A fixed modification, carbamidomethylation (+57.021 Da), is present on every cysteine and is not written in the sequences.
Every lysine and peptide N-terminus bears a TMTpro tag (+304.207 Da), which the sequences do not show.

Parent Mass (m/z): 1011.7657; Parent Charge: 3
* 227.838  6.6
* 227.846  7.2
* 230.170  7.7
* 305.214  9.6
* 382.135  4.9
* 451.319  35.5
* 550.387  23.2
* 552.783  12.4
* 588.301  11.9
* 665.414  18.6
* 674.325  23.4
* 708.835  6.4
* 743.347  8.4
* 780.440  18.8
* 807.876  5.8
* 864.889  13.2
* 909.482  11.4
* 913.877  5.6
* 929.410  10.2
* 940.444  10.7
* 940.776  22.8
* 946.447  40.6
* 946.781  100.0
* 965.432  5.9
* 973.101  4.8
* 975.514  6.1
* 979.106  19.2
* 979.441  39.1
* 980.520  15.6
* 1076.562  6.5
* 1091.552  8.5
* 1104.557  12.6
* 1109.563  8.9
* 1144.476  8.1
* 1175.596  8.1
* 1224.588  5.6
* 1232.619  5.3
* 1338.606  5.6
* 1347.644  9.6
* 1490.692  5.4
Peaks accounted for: y1 +K at 451.319 | y2 +V at 550.387 | y3 +D at 665.414 | y4 +D at 780.440 | y5 +E at 909.482 | y6 +A at 980.520 | y7 +E at 1109.563 | y8 +D at 1224.588 | b6 at 975.514 | b7 +E at 1104.557 | b7^2+ at 552.783 | b8 +A at 1175.596 | b8^2+ at 588.301 | b9 +G at 1232.619 | b10 +D at 1347.644 | b10^2+ at 674.325 | y7-18 at 1091.552 | b11-98^2+ at 708.835 | b14-98^2+ at 913.877 | a7 at 1076.562 | precursor-98^3+ at 979.106 | tag ion at 305.214 | precursor-98^3+ 13C at 979.441
Rank 1: EREAANEAGDS(ph)S(ph)QDEAEDDVK
Probability: 0.99
Monoisotopic mass: 3032.2782 Da
Error: -1.0 ppm
Intensity explained: 55%
Backbone bonds with an ion: 13 of 20
Protein match: DNA-directed RNA polymerase III subunit RPC5 (POLR3E, Q9NVU0)
Organism: Homo sapiens
Measured neutral mass: 3032.275 Da
Stretches of unproven order: E1-N6, S11-Q13

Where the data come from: The sample was sourced from Homo sapiens. Sample details: method: TMTpro 18-plex, Orbitrap HCD MS2. The proteins had been digested by trypsin. Fragmentation mode: HCD.